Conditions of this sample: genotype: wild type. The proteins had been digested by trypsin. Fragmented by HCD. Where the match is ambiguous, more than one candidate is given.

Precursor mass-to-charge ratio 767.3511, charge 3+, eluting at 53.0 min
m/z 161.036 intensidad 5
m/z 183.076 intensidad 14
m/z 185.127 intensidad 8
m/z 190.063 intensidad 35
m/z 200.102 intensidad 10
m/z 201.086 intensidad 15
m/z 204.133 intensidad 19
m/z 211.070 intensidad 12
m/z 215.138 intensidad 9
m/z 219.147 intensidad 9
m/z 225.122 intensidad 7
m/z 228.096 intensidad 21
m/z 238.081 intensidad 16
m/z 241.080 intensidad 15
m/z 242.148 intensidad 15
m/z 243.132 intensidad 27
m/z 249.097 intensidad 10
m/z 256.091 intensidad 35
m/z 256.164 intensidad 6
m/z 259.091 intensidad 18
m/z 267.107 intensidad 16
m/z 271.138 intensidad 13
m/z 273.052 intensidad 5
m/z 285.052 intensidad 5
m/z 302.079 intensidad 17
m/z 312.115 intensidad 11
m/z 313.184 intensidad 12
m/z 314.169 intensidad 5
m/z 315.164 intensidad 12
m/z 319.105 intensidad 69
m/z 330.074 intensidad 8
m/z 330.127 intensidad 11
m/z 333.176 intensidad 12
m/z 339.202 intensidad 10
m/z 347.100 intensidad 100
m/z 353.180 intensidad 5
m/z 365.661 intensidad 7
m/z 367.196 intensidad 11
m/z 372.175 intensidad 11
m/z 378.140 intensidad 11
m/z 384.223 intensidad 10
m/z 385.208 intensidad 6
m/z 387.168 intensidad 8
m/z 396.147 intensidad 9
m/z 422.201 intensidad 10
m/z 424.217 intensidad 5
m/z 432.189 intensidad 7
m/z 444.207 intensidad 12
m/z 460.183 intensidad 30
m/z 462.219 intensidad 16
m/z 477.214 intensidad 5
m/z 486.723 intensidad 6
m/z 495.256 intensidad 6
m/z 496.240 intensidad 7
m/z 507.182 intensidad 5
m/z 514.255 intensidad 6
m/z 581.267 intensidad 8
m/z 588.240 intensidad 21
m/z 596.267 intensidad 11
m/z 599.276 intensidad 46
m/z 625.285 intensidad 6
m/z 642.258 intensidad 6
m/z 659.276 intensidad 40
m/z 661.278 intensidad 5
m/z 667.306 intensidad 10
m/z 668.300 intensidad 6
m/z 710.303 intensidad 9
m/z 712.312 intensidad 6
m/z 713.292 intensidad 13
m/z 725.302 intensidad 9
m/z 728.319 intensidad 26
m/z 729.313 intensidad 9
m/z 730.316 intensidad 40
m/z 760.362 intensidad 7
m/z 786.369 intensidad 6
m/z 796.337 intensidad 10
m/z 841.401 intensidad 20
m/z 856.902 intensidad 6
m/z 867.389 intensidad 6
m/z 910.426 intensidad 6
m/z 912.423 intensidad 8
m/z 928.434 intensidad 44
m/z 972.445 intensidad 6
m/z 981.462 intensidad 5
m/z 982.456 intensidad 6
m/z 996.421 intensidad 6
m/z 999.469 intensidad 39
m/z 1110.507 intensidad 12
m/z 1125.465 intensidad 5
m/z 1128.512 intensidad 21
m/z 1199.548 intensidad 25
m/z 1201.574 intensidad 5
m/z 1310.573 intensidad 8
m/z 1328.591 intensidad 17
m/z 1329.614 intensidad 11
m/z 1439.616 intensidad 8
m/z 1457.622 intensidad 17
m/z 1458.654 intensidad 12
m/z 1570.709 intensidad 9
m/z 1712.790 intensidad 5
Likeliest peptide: [Carbamidomethyl]-C[Carbamidomethyl]ELQAALEEAEASLEHEEGK
ID confidence: 0.70
Competing matches: C[Carbamidomethyl]E[Carbamidomethyl]LQAALEEAEASLEHEEGK - 0.10; C[Carbamidomethyl]E[Carbamidomethyl]IQAALEEAEASLEHEEGK - 0.10
Precursor neutral mass: 2299.031 Da
Assignments under the best match: 183.076 int EA-H2O, 185.127 int AL, 190.063 a1, 200.102 int QA, 201.086 int EA, 204.133 y2, 215.138 int EL-CO, 225.122 int EL-H2O, 241.080 int EE-H2O, 242.148 int LQ, 243.132 int EL, 249.097 int EH-H2O, 256.164 int AAL, 259.091 int EE, 267.107 int EH, 271.138 int QAA, 312.115 int EEA-H2O, 313.184 int LQA, 314.169 int ALE, 315.164 y3-H2O, 319.105 a2, 330.127 int EEA, 333.176 y3, 347.100 b2, 372.175 int LEE, 378.140 int EHE-H2O, 384.223 int LQAA, 385.208 int AALE, 396.147 int EHE, 432.189 a3, 444.207 y4-H2O, 460.183 b3, 462.219 y4, 581.267 y5-H2O, 588.240 b4, 599.276 y5, 642.258 b5-NH3, 659.276 b5, 710.303 y6-H2O, 712.312 b6-H2O, 713.292 b6-NH3, 728.319 y6, 729.313 y13 2+, 730.316 b6, 841.401 y7, 856.902 y16 2+, 910.426 y8-H2O, 912.423 y17-NH3 2+, 928.434 y8, 972.445 b8, 981.462 y9-H2O, 999.469 y9, 1110.507 y10-H2O, 1128.512 y10, 1199.548 y11, 1310.573 y12-H2O, 1328.591 y12, 1439.616 y13-H2O, 1457.622 y13, 1570.709 y14, 1712.790 y16